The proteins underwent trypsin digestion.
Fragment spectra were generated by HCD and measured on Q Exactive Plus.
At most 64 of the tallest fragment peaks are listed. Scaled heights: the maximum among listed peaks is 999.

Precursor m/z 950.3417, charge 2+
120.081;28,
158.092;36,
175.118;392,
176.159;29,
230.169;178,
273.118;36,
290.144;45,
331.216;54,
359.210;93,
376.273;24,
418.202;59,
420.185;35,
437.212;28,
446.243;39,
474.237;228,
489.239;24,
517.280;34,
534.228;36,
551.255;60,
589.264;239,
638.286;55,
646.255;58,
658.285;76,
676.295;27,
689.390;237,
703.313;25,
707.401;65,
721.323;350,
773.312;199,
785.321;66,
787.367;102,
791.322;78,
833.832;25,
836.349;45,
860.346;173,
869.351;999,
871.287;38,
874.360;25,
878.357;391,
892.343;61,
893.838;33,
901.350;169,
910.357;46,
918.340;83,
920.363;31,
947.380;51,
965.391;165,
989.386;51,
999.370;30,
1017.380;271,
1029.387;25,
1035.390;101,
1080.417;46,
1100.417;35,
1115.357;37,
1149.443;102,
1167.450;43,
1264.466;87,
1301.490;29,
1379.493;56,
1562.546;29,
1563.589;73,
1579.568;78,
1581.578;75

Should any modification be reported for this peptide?
Reportable modification: yes; a TMT 6/10/11-plex tag on the N-terminus, phosphorylation on S4 and oxidation on M8.

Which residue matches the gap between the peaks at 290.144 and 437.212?
The peaks are 147.068 apart, matching phenylalanine (F) with residue mass 147.068.

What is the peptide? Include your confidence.
(+229.16)-EDDS(+79.97)DEDM(+15.99)SNFDR [0.98]

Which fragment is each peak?
120.081 F immonium, 158.092 y1-NH3+, 175.118 y1+, 230.169 cleaved tag, 273.118 y2-NH3+, 290.144 y2+, 331.216 a1+, 359.210 b1+, 420.185 y3-NH3+, 437.212 y3+, 446.243 a2+, 474.237 b2+, 534.228 y4-NH3+, 551.255 y4+, 589.264 b3+, 638.286 y5+, 658.285 b4-H3PO4+, 721.323 y6-CH4SO+, 773.312 b5-H3PO4+, 785.321 y6+, 836.349 y7-CH4SO+, 871.287 b5+, 901.350 p-H3PO4++, 918.340 p-CH4SO++, 965.391 y8-CH4SO+, 1017.380 b7-H3PO4+, 1029.387 y8+, 1080.417 y9-CH4SO+, 1115.357 b7+